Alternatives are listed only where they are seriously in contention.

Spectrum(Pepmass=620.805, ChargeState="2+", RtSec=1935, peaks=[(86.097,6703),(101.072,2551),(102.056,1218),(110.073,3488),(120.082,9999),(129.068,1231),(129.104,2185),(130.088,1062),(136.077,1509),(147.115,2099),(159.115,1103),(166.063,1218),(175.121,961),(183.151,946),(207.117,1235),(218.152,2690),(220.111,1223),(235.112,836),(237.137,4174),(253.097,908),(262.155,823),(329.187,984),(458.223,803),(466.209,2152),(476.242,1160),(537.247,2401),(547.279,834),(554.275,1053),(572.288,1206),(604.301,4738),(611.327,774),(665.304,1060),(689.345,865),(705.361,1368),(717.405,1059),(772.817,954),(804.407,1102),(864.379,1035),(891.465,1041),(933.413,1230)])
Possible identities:
  DSFSVQSLDSR: likely, 65%
Neutral mass: 1239.595 Da
Fragment assignments: 86.097 immonium L/I, 101.072 immonium Q, 120.082 immonium F, 175.121 y1, 262.155 y2, 329.187 internal-QSL, 705.361 y6, 891.465 y8

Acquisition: Taxon: Homo sapiens. Conditions of this sample: strain: HK-2; material: cells. enzyme=trypsin. Fragmentation by HCD; spectra measured on Q Exactive.